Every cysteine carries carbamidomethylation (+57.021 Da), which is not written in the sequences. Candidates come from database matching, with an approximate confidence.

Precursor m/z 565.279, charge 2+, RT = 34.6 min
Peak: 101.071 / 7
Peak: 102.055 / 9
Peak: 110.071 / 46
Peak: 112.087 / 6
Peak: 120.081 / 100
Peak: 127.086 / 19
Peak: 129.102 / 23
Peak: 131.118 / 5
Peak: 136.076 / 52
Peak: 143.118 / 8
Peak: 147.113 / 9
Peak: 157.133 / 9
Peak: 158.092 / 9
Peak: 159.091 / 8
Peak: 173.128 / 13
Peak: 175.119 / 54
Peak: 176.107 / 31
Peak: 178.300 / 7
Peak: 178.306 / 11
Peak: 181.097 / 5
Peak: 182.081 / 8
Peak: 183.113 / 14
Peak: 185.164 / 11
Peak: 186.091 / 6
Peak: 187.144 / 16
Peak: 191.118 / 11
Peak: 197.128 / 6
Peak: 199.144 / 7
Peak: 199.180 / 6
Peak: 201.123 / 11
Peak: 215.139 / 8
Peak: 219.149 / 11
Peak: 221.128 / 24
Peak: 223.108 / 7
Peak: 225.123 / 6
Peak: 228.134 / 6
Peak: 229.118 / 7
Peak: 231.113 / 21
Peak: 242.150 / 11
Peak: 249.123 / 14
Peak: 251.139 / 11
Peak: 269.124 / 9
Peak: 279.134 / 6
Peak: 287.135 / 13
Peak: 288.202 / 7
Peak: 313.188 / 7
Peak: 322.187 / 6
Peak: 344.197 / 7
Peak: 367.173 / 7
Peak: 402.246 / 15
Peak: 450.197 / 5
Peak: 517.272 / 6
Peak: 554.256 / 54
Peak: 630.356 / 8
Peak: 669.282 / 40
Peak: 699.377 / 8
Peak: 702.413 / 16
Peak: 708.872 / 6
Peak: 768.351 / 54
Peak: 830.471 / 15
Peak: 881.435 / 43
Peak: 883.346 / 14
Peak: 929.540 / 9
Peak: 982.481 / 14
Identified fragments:
- immonium F, 120.08
- y6, 768.35
- y1, 175.12
- y4, 554.26
- immonium Y, 136.08
- y7, 881.44
- y5, 669.28
- a2, 221.13
- b2-H2O, 231.11
- int. TI-CO, 187.14
- b2, 249.12
- y8, 982.48
- y2-NH3, 287.14
- immonium E, 102.06
- y1-NH3, 158.09
- int. TI, 215.14
- b3-H2O, 344.20
- int. TI-H2O, 197.13
- immonium R-NH3, 112.09
- y3-NH3, 450.20
Top candidate: FTIVDSYER
Match probability: 0.99
Mods: none
Calculated monoisotopic mass: 1128.5451 Da
Share of listed intensity explained: 54%
Cleavages seen: 6 of 8
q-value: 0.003
Protein's organism: Scylla paramamosain
Precursor neutral mass: 1128.543 Da
Specificity: one end was not made by the enzyme

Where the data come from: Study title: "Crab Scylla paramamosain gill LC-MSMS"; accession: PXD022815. Material from Scylla paramamosain was analysed. Enzymatic digestion was performed using trypsin. The spectra come from Orbitrap Fusion Lumos, and fragmentation was by HCD.